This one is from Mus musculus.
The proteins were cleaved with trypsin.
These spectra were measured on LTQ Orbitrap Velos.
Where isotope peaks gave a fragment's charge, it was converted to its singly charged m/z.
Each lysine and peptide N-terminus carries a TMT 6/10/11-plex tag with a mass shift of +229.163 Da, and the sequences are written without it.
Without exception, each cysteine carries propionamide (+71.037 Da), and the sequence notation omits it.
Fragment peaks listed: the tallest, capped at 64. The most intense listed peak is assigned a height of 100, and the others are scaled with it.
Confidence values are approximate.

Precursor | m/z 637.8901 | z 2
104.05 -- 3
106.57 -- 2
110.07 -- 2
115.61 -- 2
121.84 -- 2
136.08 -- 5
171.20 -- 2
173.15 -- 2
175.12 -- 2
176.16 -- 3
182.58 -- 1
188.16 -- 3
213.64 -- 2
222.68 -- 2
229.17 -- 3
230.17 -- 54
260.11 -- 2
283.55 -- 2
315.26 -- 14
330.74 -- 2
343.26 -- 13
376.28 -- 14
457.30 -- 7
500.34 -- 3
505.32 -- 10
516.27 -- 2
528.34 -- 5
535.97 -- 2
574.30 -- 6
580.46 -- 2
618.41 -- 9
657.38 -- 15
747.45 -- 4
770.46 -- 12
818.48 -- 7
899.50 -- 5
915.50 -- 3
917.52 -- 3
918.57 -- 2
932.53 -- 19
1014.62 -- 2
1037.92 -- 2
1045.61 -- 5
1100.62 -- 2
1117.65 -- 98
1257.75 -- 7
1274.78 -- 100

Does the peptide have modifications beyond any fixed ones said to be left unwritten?
None to report.

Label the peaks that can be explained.
230.17 = cleaved tag | 315.26 = a1 | 343.26 = b1 | 376.28 = y1 | 457.30 = b2 | 500.34 = a3 | 505.32 = y2 | 528.34 = b3 | 618.41 = y3 | 657.38 = b4 | 747.45 = y4 | 770.46 = b5 | 818.48 = y5 | 899.50 = b6 | 915.50 = y6-17 | 932.53 = y6 | 1274.78 = precursor

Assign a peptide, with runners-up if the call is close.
{"INAEIEK": "99%"}

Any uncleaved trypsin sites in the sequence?
Count: 0.

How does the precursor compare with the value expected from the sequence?
By calculation the m/z is 637.8896, which means an error of +0.7 ppm.